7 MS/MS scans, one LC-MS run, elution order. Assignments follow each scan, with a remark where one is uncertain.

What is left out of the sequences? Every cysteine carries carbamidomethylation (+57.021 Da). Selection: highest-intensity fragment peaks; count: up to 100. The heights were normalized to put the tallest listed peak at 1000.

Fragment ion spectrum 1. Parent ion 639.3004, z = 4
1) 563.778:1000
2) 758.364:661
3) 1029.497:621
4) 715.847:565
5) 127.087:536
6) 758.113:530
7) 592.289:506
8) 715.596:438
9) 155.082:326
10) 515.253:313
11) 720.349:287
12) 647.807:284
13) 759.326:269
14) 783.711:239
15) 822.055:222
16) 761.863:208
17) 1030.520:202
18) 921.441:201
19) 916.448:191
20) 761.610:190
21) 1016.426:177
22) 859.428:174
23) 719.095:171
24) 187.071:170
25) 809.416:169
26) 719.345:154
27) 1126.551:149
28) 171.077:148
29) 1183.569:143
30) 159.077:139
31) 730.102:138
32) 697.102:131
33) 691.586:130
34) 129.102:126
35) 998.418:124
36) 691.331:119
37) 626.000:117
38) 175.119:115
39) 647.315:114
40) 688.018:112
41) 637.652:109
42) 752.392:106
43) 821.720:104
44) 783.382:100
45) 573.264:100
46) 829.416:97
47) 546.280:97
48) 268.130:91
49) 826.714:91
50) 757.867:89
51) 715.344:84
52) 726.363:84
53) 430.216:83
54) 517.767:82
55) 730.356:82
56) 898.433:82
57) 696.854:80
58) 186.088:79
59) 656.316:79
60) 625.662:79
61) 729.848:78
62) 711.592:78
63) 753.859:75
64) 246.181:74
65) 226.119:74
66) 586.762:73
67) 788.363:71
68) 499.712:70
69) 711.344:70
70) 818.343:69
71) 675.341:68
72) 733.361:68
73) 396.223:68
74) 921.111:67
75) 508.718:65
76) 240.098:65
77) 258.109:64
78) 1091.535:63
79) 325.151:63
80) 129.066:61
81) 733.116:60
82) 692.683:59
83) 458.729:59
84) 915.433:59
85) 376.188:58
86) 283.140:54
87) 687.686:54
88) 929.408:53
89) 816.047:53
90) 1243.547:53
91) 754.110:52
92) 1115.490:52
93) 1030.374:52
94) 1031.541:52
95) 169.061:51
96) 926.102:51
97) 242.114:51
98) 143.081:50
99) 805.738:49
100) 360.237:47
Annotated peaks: y(11)++ 563.778, y(10) 1029.497, y(12)++ 592.289, y(10)++ 515.253, y(15)++ 720.349, y(13)-NH3++ 647.807, b(8) 759.326, y(9) 916.448, b(11) 1016.426, y(8) 859.428, b(2) 187.071, y(11) 1126.551, y(12) 1183.569, a(2) 159.077, b(11)-H2O 998.418, y(1) 175.119, y(13)-H2O++ 647.315, b(6) 573.264, internal-GPP[Oxidation] 268.130, y(8)++ 430.216, y(19)++ 898.433, y(13)++ 656.316, b(13)++ 586.762, b(11)-H2O++ 499.712, y(15)-H2O++ 711.344, y(6) 675.341, b(11)++ 508.718, internal-P[Oxidation]GS-H2O 240.098, internal-P[Oxidation]GS 258.109, internal-GPP[Oxidation]G 325.151, y(9)++ 458.729, y(11)+++ 376.188, internal-QGP 283.140, b(14) 1243.547, b(12) 1115.490, b(2)-H2O 169.061, internal-GPS 242.114, y(3) 360.237
Best hit: GESGNKGEP[Oxidation]GSVGAQGPP[Oxidation]GPSGEEGKR, fair, 70%
Neutral mass: 2553.172 Da

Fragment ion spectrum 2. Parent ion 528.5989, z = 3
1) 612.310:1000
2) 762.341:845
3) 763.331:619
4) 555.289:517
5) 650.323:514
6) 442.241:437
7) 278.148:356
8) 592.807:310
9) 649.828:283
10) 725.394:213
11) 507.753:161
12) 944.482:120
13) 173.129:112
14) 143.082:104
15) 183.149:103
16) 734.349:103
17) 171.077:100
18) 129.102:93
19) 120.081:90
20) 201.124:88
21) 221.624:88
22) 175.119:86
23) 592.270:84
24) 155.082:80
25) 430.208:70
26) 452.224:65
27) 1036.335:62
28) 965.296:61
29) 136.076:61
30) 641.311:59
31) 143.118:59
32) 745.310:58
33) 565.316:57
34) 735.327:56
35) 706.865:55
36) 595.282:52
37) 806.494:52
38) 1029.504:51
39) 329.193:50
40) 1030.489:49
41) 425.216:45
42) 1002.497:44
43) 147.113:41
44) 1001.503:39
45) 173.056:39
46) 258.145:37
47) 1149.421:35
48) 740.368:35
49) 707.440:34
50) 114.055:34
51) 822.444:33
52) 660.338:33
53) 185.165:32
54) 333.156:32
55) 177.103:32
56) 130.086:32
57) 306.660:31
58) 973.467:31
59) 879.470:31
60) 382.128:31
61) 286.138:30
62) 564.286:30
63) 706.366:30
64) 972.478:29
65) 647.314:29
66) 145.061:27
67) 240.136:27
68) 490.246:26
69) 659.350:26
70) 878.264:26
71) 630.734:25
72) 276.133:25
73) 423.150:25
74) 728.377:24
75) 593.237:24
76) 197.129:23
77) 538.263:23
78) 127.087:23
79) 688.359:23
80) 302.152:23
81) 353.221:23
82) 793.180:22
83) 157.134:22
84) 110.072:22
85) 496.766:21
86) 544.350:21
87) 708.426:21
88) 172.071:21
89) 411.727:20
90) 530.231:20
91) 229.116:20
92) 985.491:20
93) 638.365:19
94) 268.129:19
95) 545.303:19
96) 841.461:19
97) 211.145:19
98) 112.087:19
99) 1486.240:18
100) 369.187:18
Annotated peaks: y(6) 612.310, y(5) 555.289, y(4) 442.241, y(5)++ 278.148, b(4)-NH3++ 171.077, y(4)++ 221.624, y(1) 175.119, y(6)-NH3 595.282, y(3) 329.193, y(4)-NH3 425.216, b(2) 173.056, internal-SAV 258.145, y(6)++ 306.660, y(14)++ 706.366, a(2) 145.061, internal-SAV-H2O 240.136, y(5)-NH3 538.263, internal-P[Oxidation]GP 268.129, immonium R-NH3 112.087
Best hit: GDKGDSAVIEGP[Oxidation]P[Oxidation]GPR, speculative, 30% or GDKGDSAVEIGP[Oxidation]P[Oxidation]GPR, speculative, 5%
The peaks leave doubt about the order of one residue pair.
Neutral mass: 1582.775 Da

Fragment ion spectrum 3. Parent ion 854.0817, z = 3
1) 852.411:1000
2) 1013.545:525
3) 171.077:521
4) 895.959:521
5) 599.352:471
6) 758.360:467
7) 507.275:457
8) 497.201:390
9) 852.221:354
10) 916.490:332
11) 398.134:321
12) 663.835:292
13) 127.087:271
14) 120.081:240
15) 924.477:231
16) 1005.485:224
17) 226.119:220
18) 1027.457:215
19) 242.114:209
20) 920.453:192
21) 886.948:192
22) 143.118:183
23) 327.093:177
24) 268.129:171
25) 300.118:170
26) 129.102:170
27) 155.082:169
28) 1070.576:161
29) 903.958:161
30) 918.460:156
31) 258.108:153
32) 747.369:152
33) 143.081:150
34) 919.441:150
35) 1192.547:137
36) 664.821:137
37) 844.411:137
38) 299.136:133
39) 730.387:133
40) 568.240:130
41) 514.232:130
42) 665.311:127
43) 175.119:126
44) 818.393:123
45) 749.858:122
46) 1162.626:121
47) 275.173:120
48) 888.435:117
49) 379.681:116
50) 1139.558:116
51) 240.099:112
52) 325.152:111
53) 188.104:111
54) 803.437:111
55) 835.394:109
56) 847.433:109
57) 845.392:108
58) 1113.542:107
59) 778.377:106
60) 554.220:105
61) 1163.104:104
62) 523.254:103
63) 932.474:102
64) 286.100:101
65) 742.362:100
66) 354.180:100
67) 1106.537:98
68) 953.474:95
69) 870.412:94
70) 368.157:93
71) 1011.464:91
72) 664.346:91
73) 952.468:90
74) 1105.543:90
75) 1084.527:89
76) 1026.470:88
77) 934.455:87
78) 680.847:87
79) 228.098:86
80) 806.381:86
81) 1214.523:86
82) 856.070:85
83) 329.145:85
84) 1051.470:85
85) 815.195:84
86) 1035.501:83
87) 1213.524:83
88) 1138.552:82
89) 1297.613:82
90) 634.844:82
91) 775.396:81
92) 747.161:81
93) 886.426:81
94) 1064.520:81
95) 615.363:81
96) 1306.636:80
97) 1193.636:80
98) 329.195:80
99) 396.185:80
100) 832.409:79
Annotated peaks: y(11) 1013.545, y(20)++ 895.959, y(7) 599.352, y(11)++ 507.275, b(6)-NH3 497.201, y(10) 916.490, b(5)-NH3 398.134, immonium F 120.081, y(21)++ 924.477, internal-AGP 226.119, y(20)-H2O++ 886.948, b(4)-NH3 327.093, internal-GPP[Oxidation] 268.129, y(1)-H2O 129.102, y(12) 1070.576, b(6) 514.232, y(3) 275.173, internal-GPP[Oxidation]G 325.152, y(9) 803.437, y(19)++ 847.433, b(7)-NH3 554.220, internal-PP[Oxidation]GPTG 523.254, y(14)++ 634.844
Best hit: GNDGAVGAAGPP[Oxidation]GPTGPTGPP[Oxidation]GFPGAVGAK, speculative, 35%
Neutral mass: 2559.223 Da

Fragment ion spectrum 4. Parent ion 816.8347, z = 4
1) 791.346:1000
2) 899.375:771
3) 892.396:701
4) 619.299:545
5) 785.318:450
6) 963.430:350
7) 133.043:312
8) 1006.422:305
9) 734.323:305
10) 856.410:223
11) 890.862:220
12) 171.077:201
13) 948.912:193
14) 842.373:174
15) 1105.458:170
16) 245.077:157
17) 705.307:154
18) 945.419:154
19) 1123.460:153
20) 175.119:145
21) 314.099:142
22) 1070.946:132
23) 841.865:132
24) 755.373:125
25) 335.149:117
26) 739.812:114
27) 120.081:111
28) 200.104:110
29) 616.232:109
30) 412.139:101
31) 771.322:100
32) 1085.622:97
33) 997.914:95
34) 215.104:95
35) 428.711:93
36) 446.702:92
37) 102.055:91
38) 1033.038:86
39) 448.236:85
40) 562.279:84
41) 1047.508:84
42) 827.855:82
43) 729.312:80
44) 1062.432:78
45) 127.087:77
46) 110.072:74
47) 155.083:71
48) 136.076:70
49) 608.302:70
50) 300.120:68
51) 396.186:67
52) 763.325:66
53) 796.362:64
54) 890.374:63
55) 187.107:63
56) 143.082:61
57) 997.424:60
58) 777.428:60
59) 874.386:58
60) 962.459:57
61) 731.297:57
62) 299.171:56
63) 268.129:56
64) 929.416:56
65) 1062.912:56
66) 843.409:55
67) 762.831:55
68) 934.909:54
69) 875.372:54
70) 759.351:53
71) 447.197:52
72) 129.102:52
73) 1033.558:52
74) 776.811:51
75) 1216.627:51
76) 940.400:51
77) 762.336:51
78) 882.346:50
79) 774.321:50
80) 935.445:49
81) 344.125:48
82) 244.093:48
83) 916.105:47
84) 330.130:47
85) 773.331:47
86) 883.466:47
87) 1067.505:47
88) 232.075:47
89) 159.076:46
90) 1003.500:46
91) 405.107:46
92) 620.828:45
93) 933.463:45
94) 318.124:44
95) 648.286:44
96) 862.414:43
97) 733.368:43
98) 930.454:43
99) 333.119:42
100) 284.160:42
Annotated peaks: y(7) 791.346, b(15)++ 899.375, y(8) 892.396, y(5) 619.299, b(13)++ 785.318, y(9) 963.430, a(1) 133.043, b(17)++ 1006.422, y(6) 734.323, b(15)-NH3++ 890.862, b(16)++ 948.912, b(14)++ 13C 842.373, y(10)-H2O 1105.458, internal-DE 245.077, b(12)++ 705.307, y(9)-H2O 945.419, y(10) 1123.460, y(1) 175.119, b(18)++ 1070.946, b(14)++ 841.865, y(2) 335.149, immonium F 120.081, b(5) 616.232, b(3) 412.139, b(17)-NH3++ 997.914, internal-DV 215.104, y(8)++ 446.702, immonium E 102.055, y(3) 448.236, y(4) 562.279, b(6) 729.312, b(18)-NH3++ 1062.432, immonium H 110.072, b(15)-H2O++ 890.374, internal-DV-CO 187.107, b(17)-H2O++ 997.424, y(8)-H2O 874.386, y(8)-NH3 875.372, b(13)-NH3++ 776.811, b(16)-NH3++ 940.400, b(23)+++ 882.346, y(7)-NH3 774.321, internal-DVD 330.130, internal-CA 232.075, internal-TG 159.076, internal-DEC 405.107, y(2)-NH3 318.124
Best hit: CNHGFILSHNNDCIDVDECATGN[Deamidated]GNLCR via the M+1 peak, good, 90%
Modified residues: deamidation on N23
Organism: Mus musculus
Neutral mass: 3263.310 Da (M+1 peak)

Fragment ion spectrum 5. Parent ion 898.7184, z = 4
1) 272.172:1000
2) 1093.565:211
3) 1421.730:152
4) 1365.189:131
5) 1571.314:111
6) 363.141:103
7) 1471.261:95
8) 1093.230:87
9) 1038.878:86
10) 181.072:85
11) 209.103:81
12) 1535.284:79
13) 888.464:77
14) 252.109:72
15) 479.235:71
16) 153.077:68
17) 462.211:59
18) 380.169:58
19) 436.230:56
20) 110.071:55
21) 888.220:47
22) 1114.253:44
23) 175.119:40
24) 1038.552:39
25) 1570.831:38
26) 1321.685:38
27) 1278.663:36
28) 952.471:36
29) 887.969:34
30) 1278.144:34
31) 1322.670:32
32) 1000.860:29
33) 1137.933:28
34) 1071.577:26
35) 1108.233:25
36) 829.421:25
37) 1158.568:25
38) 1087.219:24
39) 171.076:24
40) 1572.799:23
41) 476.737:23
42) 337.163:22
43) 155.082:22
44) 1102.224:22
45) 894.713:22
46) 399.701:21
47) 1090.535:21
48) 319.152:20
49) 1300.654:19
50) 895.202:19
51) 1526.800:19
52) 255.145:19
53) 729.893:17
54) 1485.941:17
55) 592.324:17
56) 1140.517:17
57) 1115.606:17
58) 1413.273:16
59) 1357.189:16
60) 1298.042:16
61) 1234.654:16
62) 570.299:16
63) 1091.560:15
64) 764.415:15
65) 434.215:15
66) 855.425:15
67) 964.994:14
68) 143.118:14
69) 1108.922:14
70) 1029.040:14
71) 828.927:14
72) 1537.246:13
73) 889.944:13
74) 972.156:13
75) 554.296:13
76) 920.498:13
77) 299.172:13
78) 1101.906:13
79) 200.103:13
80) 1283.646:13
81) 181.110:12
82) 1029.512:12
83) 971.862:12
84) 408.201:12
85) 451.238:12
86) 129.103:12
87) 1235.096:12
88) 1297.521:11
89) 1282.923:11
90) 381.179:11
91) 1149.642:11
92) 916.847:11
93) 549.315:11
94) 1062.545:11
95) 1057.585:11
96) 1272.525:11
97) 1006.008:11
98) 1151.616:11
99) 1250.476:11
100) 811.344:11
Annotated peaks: y(2) 272.172, b(3)-NH3 363.141, y(29)+++ 13C 1038.878, b(1) 181.072, b(2) 252.109, b(4) 479.235, a(1) 153.077, b(4)-NH3 462.211, b(3) 380.169, immonium H 110.071, y(31)+++ 1114.253, y(1) 175.119, y(29)+++ 1038.552, y(28)+++ 1000.860, y(32)+++ 1137.933, y(30)+++ 1071.577, y(14)++ 829.421, y(2)-NH3 255.145, b(5) 592.324, internal-AQV 299.172, internal-AQ 200.103, a(4) 451.238, b(22)-NH3++ 1151.616
Best hit: [Carbamyl]-HAQVISSSGIVSLGIGDRNIDRTDLQTITNDPR, tentative, 40%
Neutral mass: 3590.844 Da

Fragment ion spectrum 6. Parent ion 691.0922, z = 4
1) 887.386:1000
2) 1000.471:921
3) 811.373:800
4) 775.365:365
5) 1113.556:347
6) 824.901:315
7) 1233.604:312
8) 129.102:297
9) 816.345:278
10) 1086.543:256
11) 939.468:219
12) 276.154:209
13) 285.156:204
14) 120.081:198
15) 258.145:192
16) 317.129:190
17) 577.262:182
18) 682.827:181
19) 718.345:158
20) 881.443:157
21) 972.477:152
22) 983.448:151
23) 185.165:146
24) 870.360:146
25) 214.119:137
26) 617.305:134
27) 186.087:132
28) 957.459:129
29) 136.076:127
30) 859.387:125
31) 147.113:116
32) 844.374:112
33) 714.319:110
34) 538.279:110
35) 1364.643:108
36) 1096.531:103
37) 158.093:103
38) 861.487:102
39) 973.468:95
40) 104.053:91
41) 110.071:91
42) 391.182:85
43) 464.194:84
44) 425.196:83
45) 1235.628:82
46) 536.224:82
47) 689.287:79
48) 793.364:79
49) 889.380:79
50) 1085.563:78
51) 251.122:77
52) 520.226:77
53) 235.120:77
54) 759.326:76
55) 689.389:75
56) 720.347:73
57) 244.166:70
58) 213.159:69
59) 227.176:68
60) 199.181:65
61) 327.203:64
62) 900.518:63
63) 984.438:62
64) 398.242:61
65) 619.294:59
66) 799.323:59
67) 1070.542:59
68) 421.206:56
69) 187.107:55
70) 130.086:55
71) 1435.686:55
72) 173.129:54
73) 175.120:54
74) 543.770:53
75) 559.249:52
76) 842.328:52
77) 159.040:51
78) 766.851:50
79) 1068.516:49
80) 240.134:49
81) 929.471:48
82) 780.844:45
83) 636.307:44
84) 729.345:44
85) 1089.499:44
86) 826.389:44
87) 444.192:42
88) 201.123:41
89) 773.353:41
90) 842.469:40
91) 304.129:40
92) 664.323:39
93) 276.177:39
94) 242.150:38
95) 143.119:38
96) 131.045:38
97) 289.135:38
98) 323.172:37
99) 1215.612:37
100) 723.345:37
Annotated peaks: b(8) 887.386, b(9) 1000.471, y(6) 811.373, y(12)++ 775.365, b(10) 1113.556, y(13)++ 824.901, y(9) 1233.604, y(1)-H2O 129.102, b(7) 816.345, y(8) 1086.543, y(7) 939.468, y(2) 276.154, internal-VNA 285.156, immonium F 120.081, y(2)-H2O 258.145, internal-NAM 317.129, y(4) 577.262, y(10)++ 682.827, y(11)++ 718.345, y(14)++ 881.443, a(9) 972.477, b(9)-NH3 983.448, internal-LV-CO 185.165, b(8)-NH3 870.360, internal-VN 214.119, y(9)++ 617.305, internal-NA 186.087, a(8) 859.387, y(1) 147.113, y(5) 714.319, y(10) 1364.643, b(10)-NH3 1096.531, internal-NA-CO 158.093, immonium M 104.053, immonium H 110.071, y(3) 391.182, internal-NAMF 464.194, internal-PHWD 536.224, y(6)-H2O 793.364, a(10) 1085.563, internal-PH 235.120, b(6) 759.326, internal-LV 213.159, internal-LL 227.176, internal-LL-CO 199.181, internal-LVN 327.203, internal-LVNA 398.242, b(7)-NH3 799.323, y(1)-NH3 130.086, y(11) 1435.686, y(8)++ 543.770, y(4)-H2O 559.249, b(1) 159.040, y(12)-NH3++ 766.851, y(8)-H2O 1068.516, y(15)-NH3++ 929.471, b(8)++ 444.192, internal-GAL 242.150, a(1) 131.045, y(4)++ 289.135
Best hit: [Carbamyl]-DVERTDGALLVNAMFFKPHWDEK, good, 90%
Modified residues: carbamylation on the N-terminus
Organism: Mus musculus
Neutral mass: 2760.340 Da

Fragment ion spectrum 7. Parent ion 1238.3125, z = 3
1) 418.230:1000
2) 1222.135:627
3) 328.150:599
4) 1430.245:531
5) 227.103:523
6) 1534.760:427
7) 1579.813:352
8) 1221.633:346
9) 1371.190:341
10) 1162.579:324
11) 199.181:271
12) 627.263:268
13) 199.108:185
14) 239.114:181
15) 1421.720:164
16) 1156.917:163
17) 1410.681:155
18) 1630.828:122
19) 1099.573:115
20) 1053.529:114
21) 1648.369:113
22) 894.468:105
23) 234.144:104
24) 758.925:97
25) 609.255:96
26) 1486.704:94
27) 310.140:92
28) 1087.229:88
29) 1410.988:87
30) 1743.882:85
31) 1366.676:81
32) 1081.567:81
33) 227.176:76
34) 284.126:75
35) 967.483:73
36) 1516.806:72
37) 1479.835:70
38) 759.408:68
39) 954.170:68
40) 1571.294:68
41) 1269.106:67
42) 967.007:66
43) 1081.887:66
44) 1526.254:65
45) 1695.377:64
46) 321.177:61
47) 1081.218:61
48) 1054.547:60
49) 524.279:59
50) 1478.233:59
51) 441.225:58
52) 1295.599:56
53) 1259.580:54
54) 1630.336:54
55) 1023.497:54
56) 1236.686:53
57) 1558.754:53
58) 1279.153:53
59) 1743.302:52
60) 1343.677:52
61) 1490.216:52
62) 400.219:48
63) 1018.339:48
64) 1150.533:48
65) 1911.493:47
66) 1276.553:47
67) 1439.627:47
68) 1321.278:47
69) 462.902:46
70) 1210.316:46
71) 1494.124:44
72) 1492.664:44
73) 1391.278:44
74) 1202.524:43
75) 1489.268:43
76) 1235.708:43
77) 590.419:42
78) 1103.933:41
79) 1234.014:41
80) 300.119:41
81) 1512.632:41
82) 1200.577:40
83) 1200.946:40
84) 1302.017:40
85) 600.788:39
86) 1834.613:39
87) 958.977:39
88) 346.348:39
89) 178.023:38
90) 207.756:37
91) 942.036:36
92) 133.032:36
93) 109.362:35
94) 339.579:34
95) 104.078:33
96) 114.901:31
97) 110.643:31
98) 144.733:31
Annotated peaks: y(4) 418.230, internal-PET 328.150, y(25)++ 1430.245, y(28)++ 1579.813, y(31)+++ 1162.579, a(2) 199.181, internal-PETPSD 627.263, y(25)-NH3++ 1421.720, y(29)++ 13C 1630.828, y(16)++ 894.468, y(2) 234.144, internal-PET-H2O 310.140, b(2) 227.176, internal-ADP 284.126, y(14) 1516.806, y(28)-NH3++ 1571.294, y(3) 321.177, y(29)++ 1630.336, y(4)-H2O 400.219, b(26)-H2O++ 1489.268, internal-PSD 300.119
Best hit: LLPETPSDPFAIWQITDRDYRPQVGVIADPSSK via the M+1 peak, good, 90%
Modified residues: none
Organism: Mus musculus
Neutral mass: 3711.916 Da (M+1 peak)

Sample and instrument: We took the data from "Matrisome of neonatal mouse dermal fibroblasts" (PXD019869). This sample is of Mus musculus origin. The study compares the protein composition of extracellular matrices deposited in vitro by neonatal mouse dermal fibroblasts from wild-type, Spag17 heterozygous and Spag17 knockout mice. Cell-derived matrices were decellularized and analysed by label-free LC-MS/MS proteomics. Fibroblast-derived ECM decellularized (Triton X-100, ammonium hydroxide), solubilized in 8 M urea/DTT, deglycosylated, Lys-C/trypsin digested; nanoLC C18 120-min gradient, Orbitrap Velos Pro, data-dependent top-10 HCD. Experimental condition: material: extracellular matrix deposited by neonatal dermal fibroblasts; genotype: Spag17 heterozygous; extract: decellularized matrix, urea solubilized, deglycosylated, Lys-C/trypsin digest. Enzyme: trypsin. Mass spectrometer used: LTQ Orbitrap Velos.